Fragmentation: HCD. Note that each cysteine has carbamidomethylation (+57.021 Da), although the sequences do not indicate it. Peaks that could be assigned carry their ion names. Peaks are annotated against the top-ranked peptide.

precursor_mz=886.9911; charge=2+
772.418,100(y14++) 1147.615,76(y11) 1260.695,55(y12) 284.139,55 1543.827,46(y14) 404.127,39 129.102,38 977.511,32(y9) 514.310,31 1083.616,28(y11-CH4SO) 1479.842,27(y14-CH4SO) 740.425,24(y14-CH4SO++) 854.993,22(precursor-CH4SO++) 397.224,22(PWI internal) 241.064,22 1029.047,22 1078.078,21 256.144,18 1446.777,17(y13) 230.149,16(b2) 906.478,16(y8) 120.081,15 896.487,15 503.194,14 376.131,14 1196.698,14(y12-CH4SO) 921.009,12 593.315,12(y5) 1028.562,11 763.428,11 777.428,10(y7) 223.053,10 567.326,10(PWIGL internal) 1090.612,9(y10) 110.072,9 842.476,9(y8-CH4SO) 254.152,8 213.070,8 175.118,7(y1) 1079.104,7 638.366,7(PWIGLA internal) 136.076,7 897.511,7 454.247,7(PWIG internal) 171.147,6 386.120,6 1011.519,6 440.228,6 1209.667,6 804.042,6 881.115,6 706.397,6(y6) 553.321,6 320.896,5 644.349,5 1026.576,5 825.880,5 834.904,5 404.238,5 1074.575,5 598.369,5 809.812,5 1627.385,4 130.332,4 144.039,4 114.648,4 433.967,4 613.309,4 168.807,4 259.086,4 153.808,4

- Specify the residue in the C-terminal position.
  Residue: arginine (R).

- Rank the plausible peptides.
    TKPWIGLAEALGTLM(+15.99)R: secure, 99%

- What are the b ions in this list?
  b2.